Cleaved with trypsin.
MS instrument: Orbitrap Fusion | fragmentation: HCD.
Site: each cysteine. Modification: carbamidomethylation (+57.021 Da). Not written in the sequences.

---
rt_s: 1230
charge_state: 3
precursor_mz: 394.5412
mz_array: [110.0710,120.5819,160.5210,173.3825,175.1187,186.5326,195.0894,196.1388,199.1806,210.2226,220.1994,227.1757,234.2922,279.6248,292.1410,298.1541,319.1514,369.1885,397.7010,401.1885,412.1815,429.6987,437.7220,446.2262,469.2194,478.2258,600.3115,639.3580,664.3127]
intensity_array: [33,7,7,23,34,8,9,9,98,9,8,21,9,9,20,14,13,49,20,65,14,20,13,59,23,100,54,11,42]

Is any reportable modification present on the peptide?
Yes, the peptide has oxidation on M8.

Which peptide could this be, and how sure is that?
1) LLPGHGGM(ox)LDR, probability 99%

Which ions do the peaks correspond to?
478.2258: y9++, 199.1806: a2, 401.1885: y7++, 446.2262: y9-CH4SO++, 600.3115: y6-CH4SO, 369.1885: y7-CH4SO++, 664.3127: y6, 175.1187: y1, 110.0710: imm(H), 469.2194: y9-H2O++, 227.1757: b2, 397.7010: y8-CH4SO++, 429.6987: y8++, 292.1410: internal-PGH, 319.1514: y9+++, 195.0894: internal-GH